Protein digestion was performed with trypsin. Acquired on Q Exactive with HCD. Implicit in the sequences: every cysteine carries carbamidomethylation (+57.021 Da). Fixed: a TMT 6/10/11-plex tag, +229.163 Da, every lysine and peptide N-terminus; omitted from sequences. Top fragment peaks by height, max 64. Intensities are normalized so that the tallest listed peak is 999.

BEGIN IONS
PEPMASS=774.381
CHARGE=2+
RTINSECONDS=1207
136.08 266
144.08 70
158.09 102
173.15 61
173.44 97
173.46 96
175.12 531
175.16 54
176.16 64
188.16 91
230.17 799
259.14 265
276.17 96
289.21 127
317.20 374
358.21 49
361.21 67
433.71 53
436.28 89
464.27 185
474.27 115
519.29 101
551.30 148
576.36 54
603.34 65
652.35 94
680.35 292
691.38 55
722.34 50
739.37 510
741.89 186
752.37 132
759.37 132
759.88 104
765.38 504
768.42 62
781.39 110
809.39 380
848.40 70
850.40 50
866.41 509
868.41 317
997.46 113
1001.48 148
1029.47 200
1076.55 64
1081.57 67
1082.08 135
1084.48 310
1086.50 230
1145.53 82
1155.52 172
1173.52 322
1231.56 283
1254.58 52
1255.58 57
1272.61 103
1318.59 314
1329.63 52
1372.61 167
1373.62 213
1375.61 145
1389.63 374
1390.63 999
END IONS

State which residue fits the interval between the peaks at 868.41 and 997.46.
It works out to 129.05, which fits glutamate (E) (residue mass 129.04).

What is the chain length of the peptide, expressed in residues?
12 amino acid residues.

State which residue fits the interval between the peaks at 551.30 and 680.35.
Taking the difference yields 129.05, in agreement with glutamate (E), residue mass 129.04.

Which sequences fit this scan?
1. SFSEEGYGSVTR: 0.99

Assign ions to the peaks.
136.08 imm Y | 158.09 y1-NH3 | 175.12 y1 | 230.17 intact tag | 259.14 y2-NH3 | 276.17 y2 | 289.21 a1 | 317.20 b1 | 358.21 y3-NH3 | 436.28 a2 | 464.27 b2 | 519.29 y5 | 551.30 b3 | 652.35 a4 | 680.35 b4 | 722.34 y7-NH3 | 739.37 y7 | 765.38 parent-H2O^2 | 781.39 a5 | 809.39 b5 | 848.40 b6-H2O | 850.40 y8-H2O | 866.41 b6 | 868.41 y8 | 997.46 y9 | 1001.48 a7 | 1029.47 b7 | 1084.48 y10 | 1086.50 b8 | 1145.53 a9 | 1155.52 b9-H2O | 1173.52 b9 | 1231.56 y11 | 1254.58 b10-H2O | 1255.58 b10-H2O 13C

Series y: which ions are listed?
y1, y2, y5, y7, y8, y9, y10 and y11.

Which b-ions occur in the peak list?
b1, b2, b3, b4, b5, b6, b7, b8 and b9.